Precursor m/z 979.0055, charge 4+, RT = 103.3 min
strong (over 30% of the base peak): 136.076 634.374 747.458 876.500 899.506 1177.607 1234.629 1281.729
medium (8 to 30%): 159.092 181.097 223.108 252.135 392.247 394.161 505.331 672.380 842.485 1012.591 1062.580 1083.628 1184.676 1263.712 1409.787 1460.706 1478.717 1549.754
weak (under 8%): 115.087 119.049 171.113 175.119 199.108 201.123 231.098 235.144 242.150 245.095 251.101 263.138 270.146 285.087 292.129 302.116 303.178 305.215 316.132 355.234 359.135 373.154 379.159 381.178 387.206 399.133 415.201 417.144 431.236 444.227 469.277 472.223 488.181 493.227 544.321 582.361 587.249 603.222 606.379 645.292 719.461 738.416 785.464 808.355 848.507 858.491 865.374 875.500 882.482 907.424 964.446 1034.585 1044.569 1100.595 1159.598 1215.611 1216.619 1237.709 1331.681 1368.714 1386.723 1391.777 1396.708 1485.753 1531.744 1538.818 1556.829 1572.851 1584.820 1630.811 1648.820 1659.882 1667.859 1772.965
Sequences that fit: {"[TMTpro]-SIELEWDGPM[Oxidation]AVTEYVISYQPTALGGLQLQQR": 0.99}
Chemical formula: C169[13C]7H275N41[15N]2O55S; Monoisotopic mass: 3911.9940 Da; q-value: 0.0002; Source protein: Tenascin-R (Tnr, F1LQ63); Residues: 341-372; Residues whose order the peaks leave open: T13-V16
Matched peaks:
y(1) +R: 175.119
y(2) +Q: 303.178
y(3) +Q: 431.236
y(4) +L: 544.321
y(5) +Q: 672.380
y(6) +L: 785.464
y(7) +G: 842.485
y(8) +G: 899.506
y(9) +L: 1012.591
y(10) +A: 1083.628
y(11) +T: 1184.676
y(12) +P: 1281.729
y(13) +Q: 1409.787
y(14) +Y: 1572.851
y(15) +S: 1659.882
y(16) +I: 1772.965
y(25)++: 1368.714
b(1) +[TMTpro]-S: 392.247
b(2) +I: 505.331
b(3) +E: 634.374
b(4) +L: 747.458
b(5) +E: 876.500
b(6) +W: 1062.580
b(7) +D: 1177.607
b(8) +G: 1234.629
b(9) +P: 1331.681
b(10) +M[Oxidation]: 1478.717
b(11) +A: 1549.754
b(12) +V: 1648.820
y(8)-NH3: 882.482
y(12)-H2O: 1263.712
y(13)-H2O: 1391.777
b(5)-H2O: 858.491
b(6)-H2O: 1044.569
b(7)-H2O: 1159.598
b(8)-H2O: 1216.619
b(10)-H2O: 1460.706
b(11)-CH4SO: 1485.753
b(11)-H2O: 1531.744
b(12)-CH4SO: 1584.820
b(12)-H2O: 1630.811
a(3): 606.379
a(4): 719.461
a(5): 848.507
a(6): 1034.585
int(AV): 171.113
int(PT-H2O): 181.097
int(PT): 199.108
int(VT): 201.123
int(SY-CO): 223.108
int(TE): 231.098
int(YV-CO): 235.144
int(LQ): 242.150
int(PM[Oxidation]): 245.095
int(SY): 251.101
int(PTA-H2O): 252.135
int(YV): 263.138
int(PTA): 270.146
int(YQ): 292.129
int(WD): 302.116
int(PM[Oxidation]A): 316.132
int(LQL): 355.234
int(WDG): 359.135
int(GPM[Oxidation]A): 373.154
int(SYQ): 379.159
int(TEY): 394.161
int(PM[Oxidation]AV): 415.201
int(DGPM[Oxidation]): 417.144
int(EWDG): 488.181
int(VTEY): 493.227
int(PM[Oxidation]AVTE): 645.292
Imm-Y: 136.076
Imm-W: 159.092
cleaved tag: 305.215

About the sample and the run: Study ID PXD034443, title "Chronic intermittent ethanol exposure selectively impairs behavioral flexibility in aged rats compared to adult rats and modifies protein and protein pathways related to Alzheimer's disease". The sample material stems from Rattus norvegicus. Experimental condition: material: hippocampus; time: aged (70 weeks old at start); tmt mix: ethanol gavage and water gavage rats; fraction: 4. Digested with trypsin. Acquisition was done on Q Exactive HF.